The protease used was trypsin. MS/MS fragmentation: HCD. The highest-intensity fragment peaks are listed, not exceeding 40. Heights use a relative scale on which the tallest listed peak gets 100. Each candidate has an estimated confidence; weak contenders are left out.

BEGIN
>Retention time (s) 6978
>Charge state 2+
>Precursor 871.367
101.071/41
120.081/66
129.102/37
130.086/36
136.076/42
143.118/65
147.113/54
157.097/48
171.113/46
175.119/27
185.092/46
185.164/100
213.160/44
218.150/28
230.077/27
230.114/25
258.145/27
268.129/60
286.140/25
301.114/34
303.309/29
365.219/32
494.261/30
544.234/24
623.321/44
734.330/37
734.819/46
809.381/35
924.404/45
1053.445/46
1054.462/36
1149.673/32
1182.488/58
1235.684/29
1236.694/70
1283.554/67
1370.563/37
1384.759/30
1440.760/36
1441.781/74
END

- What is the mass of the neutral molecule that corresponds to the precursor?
  1740.719 Da, which is the difference m/z − 1.00728 multiplied by 2.

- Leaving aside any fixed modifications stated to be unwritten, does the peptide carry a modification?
  Yes, the peptide bears cyclisation to pyroglutamate on the N-terminus.

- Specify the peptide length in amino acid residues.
  14 residues long.

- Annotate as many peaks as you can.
  101.071 [imm(Q)] | 120.081 [imm(F)] | 129.102 [y(1)-H2O] | 130.086 [y(1)-NH3] | 136.076 [imm(Y)] | 147.113 [y(1)] | 218.150 [y(2)] | 268.129 [PST-H2O internal] | 286.140 [PST internal] | 365.219 [y(3)] | 494.261 [y(4)] | 734.330 [y(12)(2+)] | 809.381 [y(6)] | 924.404 [y(7)] | 1053.445 [y(8)] | 1182.488 [y(9)] | 1283.554 [y(10)] | 1370.563 [y(11)]

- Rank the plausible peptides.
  {"(pyro)-QYPSTEEDWEEFAK": "99%"}

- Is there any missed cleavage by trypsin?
  None were missed.